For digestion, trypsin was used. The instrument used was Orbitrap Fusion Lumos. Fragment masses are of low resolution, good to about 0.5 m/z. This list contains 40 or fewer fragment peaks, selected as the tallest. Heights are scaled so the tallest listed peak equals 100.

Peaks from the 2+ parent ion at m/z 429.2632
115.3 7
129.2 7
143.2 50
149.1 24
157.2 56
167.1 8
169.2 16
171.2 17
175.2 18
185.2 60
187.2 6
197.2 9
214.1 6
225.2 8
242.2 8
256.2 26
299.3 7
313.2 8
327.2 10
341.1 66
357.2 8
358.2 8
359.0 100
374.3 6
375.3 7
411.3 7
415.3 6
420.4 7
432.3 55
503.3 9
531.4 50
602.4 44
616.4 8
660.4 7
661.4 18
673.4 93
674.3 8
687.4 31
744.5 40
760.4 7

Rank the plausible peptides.
LAAAVGSLR
Chance of being right: 99%
Next best: none in contention

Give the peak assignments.
157.2 a2 or y1-H2O, 167.1 b2-H2O, 175.2 y1, 185.2 b2, 256.2 b3, 299.3 a4, 327.2 b4, 357.2 y3-H2O, 358.2 y3-NH3, 375.3 y3, 415.3 y4-NH3, 420.4 precursor-H2O 2+, 432.3 y4, 531.4 y5, 602.4 y6, 673.4 y7, 674.3 y7 M+1, 744.5 y8

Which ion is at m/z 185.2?
For m/z 185.2, the assignment is b2: the first 2 residues (LA), charge 1+.

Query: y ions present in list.
y1, y3, y4, y5, y6, y7 and y8.